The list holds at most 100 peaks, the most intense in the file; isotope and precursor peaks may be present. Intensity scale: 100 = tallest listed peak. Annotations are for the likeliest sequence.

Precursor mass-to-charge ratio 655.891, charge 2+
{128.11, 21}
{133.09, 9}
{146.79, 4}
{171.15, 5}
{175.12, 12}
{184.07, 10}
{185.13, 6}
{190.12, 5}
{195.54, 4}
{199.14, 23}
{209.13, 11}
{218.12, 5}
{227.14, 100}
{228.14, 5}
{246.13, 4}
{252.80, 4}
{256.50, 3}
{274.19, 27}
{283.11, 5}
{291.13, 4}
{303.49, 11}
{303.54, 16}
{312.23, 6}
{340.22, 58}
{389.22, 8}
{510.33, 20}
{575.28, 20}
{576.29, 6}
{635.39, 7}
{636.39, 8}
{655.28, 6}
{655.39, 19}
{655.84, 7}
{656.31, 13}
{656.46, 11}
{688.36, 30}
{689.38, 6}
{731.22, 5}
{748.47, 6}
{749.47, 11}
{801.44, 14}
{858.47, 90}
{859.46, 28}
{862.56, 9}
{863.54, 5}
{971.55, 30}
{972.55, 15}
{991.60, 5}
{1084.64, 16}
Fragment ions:
- y1, 175.12
- y2, 274.19
- y3, 389.22
- y5, 575.28
- y6, 688.36
- y7, 801.44
- y8, 858.47
- y9, 971.55
- y10, 1084.64
- b2, 227.14
- b3, 340.22
- b5, 510.33
- b2-H2O, 209.13
- a1, 128.11
- a2, 199.14
- a3, 312.23
- internal AL, 185.13
- b2 13C, 228.14
- y9 13C, 972.55
What it could be:
1. (ac)-LALLGLIADDVR | probable
Mods: acetylation on the N-terminus
Chemical formula: C59H103N15O18
Calculated mass: 1309.7606 Da
Explained intensity: 68%
Bonds covered: 9 of 11
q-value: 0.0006
Protein match: Glycine--tRNA ligase beta subunit (glyS, A0ABT6TID9)
Residues: 674-685
Measured neutral mass: 1309.767 Da

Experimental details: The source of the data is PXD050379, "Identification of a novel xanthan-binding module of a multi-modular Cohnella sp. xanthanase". Sampled organism(s): Cohnella sp. Sample conditions: strain: 56 VKM B-36720; genome: JAZDQE000000000; material: culture supernatant (secretome); extract: in-gel tryptic digest. For digestion, trypsin was used. MS2 spectra: HCD, acquired on Q Exactive HF.